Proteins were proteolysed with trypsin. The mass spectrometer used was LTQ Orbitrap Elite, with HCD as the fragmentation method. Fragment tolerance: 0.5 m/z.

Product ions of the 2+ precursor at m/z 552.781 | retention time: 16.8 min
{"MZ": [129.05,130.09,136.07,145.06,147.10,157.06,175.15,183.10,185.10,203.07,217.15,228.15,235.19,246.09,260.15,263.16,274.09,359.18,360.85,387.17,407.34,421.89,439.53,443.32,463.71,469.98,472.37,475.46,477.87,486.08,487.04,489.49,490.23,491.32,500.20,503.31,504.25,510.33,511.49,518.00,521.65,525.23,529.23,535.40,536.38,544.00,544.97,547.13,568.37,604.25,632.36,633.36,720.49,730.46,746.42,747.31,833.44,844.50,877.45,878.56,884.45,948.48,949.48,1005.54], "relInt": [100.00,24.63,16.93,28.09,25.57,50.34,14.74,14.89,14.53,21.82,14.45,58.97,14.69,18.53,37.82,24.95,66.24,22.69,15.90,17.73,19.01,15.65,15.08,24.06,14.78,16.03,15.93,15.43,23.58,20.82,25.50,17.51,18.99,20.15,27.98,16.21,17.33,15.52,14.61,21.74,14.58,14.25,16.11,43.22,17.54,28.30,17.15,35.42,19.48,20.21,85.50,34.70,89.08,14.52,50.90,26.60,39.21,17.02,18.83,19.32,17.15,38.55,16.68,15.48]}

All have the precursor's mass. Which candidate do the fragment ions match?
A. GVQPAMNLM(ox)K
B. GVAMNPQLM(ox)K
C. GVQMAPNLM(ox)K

Option B, GVAMNPQLM(ox)K.

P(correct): 99%
Assigned peaks: a2 or y1-H2O = 129.05, y1 = 147.10, b2 = 157.06, b3 = 228.15, b4 = 359.18, y3 = 407.34, y4 = 535.40, y4 M+1 = 536.38, p-H2O 2+ = 544.00, y5 = 632.36, y5 M+1 = 633.36, y6 = 746.42, y6 M+1 = 747.31, y7 = 877.45, y8 = 948.48, y8 M+1 = 949.48